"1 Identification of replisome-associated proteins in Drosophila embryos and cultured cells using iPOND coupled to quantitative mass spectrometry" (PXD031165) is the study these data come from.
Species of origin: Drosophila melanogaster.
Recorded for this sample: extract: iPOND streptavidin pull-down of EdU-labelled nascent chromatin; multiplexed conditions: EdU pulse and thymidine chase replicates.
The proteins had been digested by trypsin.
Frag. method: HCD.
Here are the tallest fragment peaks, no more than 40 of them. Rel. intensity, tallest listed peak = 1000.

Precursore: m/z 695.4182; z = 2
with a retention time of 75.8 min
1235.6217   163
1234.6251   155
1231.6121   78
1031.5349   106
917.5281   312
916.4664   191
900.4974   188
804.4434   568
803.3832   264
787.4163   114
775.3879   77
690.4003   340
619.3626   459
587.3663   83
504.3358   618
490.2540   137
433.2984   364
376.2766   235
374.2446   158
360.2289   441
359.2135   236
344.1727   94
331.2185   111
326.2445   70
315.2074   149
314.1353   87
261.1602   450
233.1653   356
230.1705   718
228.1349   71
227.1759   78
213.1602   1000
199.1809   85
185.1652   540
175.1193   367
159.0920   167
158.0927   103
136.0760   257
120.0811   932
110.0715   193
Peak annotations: 376.28 = y1 +K[TMT6plex]; 433.30 = y2 +G; 504.34 = y3 +A; 619.36 = y4 +D; 690.40 = y5 +A; 804.44 = y6 +N; 917.53 = y7 +L; 213.16 = b2 +VL; 360.23 = b3 +F; 787.42 = y6-NH3; 900.50 = y7-NH3; 185.17 = a2; 199.18 = int. LL-CO; 227.18 = int. LL; 228.13 = int. LN; 233.17 = int. LF-CO; 261.16 = int. LF; 374.24 = int. LFL; 120.08 = immonium F; 230.17 = cleaved tag
Potential peptides:
* VLFLLNADAGK[TMT6plex] (99%)
Formula: C62[13C]4H109N14[15N]O17
Theoretical neutral mass: 1388.8230 Da
Precursor error: -0.9 ppm
Intensity explained: 72%
Bond coverage: 9 of 10
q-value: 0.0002